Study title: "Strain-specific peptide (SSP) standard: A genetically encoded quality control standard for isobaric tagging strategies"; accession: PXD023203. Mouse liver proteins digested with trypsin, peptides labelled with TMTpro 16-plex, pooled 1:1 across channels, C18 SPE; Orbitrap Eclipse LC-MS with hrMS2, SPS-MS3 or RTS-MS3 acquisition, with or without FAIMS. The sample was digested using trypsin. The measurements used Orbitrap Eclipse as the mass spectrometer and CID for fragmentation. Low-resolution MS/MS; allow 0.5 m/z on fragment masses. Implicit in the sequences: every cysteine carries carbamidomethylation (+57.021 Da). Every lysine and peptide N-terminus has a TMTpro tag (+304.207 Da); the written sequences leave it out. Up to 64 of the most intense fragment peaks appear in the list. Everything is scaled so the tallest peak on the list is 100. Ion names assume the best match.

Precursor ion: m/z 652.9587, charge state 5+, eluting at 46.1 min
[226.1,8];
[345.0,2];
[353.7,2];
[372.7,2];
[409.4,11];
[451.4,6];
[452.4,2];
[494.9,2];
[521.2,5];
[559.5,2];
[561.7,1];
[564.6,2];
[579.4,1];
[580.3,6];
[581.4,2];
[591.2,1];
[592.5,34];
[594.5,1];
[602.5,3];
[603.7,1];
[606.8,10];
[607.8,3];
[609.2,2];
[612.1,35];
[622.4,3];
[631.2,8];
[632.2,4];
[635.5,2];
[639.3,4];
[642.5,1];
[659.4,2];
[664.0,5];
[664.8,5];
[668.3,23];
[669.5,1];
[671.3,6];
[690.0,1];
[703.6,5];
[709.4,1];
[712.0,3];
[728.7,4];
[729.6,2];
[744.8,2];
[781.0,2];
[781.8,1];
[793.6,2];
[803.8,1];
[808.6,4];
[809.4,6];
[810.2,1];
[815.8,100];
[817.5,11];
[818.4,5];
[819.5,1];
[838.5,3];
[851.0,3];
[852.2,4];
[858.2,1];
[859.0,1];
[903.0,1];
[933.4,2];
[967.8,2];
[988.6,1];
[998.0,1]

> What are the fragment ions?
451.4: y1 +K; 226.1: y1^2; 580.3: y2 +E; 793.6: y8^2; 851.0: y9^2 +D; 815.8: y13^3; 521.2: b2 +TD; 592.5: b3 +A; 817.5: b5 +PQ; 409.4: b5^2; 781.0: b9^2; 452.4: y1 13C; 581.4: y2 13C; 818.4: b5 13C

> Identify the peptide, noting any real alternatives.
TDAPQPDVKDEEGKEEEK, 99%